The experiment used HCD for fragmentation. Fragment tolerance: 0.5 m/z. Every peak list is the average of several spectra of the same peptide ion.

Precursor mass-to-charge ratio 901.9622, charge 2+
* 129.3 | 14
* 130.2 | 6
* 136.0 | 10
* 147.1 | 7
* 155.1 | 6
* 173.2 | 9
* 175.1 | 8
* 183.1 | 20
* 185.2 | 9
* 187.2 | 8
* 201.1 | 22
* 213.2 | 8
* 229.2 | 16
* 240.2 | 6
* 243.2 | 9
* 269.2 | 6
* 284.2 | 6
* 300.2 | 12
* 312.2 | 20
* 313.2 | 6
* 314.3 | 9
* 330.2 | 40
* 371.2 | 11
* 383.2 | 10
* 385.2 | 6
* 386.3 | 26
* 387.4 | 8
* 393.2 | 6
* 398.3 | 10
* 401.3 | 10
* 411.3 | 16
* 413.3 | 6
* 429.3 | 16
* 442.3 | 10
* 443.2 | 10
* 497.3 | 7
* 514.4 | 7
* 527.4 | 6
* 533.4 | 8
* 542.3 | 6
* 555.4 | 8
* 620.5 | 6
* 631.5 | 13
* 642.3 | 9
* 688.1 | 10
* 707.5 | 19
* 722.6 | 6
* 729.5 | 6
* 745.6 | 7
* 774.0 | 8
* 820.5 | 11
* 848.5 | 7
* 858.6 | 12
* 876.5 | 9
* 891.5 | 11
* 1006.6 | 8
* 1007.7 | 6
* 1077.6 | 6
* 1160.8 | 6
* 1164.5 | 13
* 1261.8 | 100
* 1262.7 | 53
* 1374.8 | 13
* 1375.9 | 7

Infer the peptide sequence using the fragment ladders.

The precursor appears at m/z 901.9622 with charge 2+; its neutral mass is 1801.910 Da.

y series, reading in from the C-terminus, initial value water plus a proton (19.018):
y1 147.1: +128.1 = K/Q
y 386.3: +239.2 = an unresolved gap
y 533.4: +147.1 = F
y 620.5: +87.1 = S
y 707.5: +87.0 = S
y 820.5: +113.0 = L/I
y 891.5: +71.0 = A
y 1006.6: +115.1 = D
y 1077.6: +71.0 = A
y 1164.5: +86.9 = S
y 1261.8: +97.3 = P
y 1374.8: +113.0 = L/I
What remains between the final y ion and the whole peptide (MH+)? 428.1 = an unresolved gap

The b series goes from the N-terminus, and its starting value is a proton (1.007):
b2 201.1: +200.1 = a gap that may be A + E, or C + P, or L/I + S, or T + V (this step gives no order)
b3 330.2: +129.1 = E
b4 429.3: +99.1 = V
b5 542.3: +113.0 = L/I

So far the sequence reads (200.1 Da)EVLPSADALSSF(239.2 Da)(K/Q), with masses in place of the unread parts. L stands for leucine or isoleucine, which have the same mass.

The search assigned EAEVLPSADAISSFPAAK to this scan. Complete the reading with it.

200.1: EA, 200.080 by calculation
239.2: PAA, 239.127 by calculation
Total: 1801.910 Da calculated, 1801.910 Da from the precursor.

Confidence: firm
Marked peaks: 1261.8 y13; 1262.7 y13 isotope; 330.2 b3; 386.3 y4; 201.1 b2; 312.2 b3-H2O; 183.1 b2-H2O; 707.5 y7; 429.3 b4; 411.3 b4-H2O; 1164.5 y12; 631.5 y13++; 1374.8 y14; 820.5 y8; 891.5 y9; 688.1 y14++; 401.3 a4; 173.2 a2; 387.4 y4 isotope; 1006.6 y10; 533.4 y5; 514.4 a5; 1375.9 y14 isotope; 147.1 y1; 542.3 b5; 1077.6 y11; 620.5 y6; 1007.7 y10 isotope